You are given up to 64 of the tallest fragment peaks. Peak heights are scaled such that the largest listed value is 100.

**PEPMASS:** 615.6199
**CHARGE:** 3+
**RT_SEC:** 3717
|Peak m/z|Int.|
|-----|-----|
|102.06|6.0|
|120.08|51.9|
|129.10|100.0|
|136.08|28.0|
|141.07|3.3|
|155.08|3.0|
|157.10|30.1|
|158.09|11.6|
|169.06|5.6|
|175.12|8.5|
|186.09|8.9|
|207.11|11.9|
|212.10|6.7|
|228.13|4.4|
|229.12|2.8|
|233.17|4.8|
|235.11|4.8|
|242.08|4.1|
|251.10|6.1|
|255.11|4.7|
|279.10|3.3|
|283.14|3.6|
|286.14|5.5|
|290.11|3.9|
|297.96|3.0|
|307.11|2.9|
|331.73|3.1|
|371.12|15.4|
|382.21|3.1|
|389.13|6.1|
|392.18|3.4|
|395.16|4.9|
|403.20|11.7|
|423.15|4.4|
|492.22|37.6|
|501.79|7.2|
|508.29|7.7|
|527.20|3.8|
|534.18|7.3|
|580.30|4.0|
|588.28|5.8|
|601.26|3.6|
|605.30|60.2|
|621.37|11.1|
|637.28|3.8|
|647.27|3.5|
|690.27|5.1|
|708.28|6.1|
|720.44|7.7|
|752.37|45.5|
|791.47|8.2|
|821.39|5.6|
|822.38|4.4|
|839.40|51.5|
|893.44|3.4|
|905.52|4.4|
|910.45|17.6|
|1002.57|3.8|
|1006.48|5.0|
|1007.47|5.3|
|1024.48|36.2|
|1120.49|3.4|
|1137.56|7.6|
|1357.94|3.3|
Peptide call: GVEGSDYINASFID[Dehydrated]GYR (confidence 45%) / GVEGSDYINASFLD[Dehydrated]GYR (confidence 45%)
The sequence fits with Ile and with Leu.
Labelled peaks, taking the likeliest candidate:
| m/z | ion |
|---|---|
| 129.10 | a2 |
| 605.30 | y5 |
| 120.08 | immonium F |
| 839.40 | y7 |
| 752.37 | y6 |
| 492.22 | y4 |
| 1024.48 | y9 |
| 157.10 | b2 |
| 136.08 | immonium Y |
| 910.45 | y8 |
| 207.11 | int. SF-CO |
| 158.09 | y1-NH3 |
| 186.09 | int. NA |
| 175.12 | y1 |
| 1137.56 | y10 |
| 708.28 | b7 |
| 389.13 | int. EGSD |
| 251.10 | int. DY-CO |
| 102.06 | immonium E |
| 588.28 | y5-NH3 |
| 821.39 | y7-H2O |
| 286.14 | b3 |
| 1007.47 | y9-NH3 |
| 690.27 | b7-H2O |
| 1006.48 | y9-H2O |
| 235.11 | int. SF |
| 822.38 | y7-NH3 |
| 423.15 | int. GSDY |
| 228.13 | int. IN |
| 527.20 | b6-H2O |
| 392.18 | int. DYI |
| 279.10 | int. DY |

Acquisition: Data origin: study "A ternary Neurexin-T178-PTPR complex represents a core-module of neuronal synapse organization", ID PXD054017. The study's record names Mus musculus and Rattus norvegicus. Brain or neuron membrane fractions solubilized in CL-91, affinity-purified, run briefly on SDS-PAGE, lanes cut in two sections, in-gel trypsin digest; nanoLC C18, acetic acid/acetonitrile gradient, Orbitrap Elite (CID top10) or Q Exactive HF-X (HCD top25), positive mode. Digest: trypsin.